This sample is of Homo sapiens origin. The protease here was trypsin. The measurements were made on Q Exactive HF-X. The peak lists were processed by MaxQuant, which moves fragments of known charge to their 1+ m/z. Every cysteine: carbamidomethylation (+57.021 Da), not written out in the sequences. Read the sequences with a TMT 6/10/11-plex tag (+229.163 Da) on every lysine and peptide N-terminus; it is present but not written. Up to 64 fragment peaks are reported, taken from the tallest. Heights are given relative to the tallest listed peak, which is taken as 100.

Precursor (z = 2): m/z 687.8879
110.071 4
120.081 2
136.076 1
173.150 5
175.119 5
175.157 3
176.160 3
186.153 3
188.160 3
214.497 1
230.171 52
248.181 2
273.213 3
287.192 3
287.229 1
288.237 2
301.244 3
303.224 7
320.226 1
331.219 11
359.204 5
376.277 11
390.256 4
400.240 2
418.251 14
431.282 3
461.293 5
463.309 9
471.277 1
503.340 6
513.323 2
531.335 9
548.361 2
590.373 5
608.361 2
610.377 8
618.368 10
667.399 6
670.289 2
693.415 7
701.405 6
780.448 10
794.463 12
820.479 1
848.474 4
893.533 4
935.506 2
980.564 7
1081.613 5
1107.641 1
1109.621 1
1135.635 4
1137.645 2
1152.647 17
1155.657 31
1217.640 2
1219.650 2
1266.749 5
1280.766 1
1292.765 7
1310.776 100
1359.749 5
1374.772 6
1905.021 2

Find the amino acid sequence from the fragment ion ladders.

The precursor m/z of 687.8879 at charge 2+ translates to a neutral mass of 1373.761 Da.

The y ions, taken from the C-terminus, build up from water plus a proton (19.018):
y1 376.277: +357.259 = K(+229.16)
y2 463.309: +87.032 = S
y3 610.377: +147.068 = F
Remainder from the last y ion to MH+: 764.39 = residues not identified by this step

b series, read from the N-terminus, starting from a proton (1.007):
b1 331.219: +330.212 = T with the terminal +229.16
b2 418.251: +87.032 = S
b3 531.335: +113.084 = L/I
b4 618.368: +87.033 = S

Between the cleavages of b 618.368 and y 610.377, by the precursor mass: 147.03 = M(+15.99)

We match the spectrum to TSLSM(+15.99)FSK, calculated mass 1373.763 Da. Note that the steps do not separate L from I.

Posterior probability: 0.99
Explained peaks: 376.277 is y1; 463.309 is y2; 610.377 is y3; 331.219 is b1; 418.251 is b2; 531.335 is b3; 618.368 is b4; 693.415 is y4-64; 780.448 is y5-64; 893.533 is y6-64; 980.564 is y7-64; 400.240 is b2-18; 513.323 is b3-18; 701.405 is b5-64; 848.474 is b6-64; 935.506 is b7-64; 303.224 is a1; 390.256 is a2; 503.340 is a3; 590.373 is a4; 1374.772 is p; 120.081 is Imm-F; 230.171 is tag ion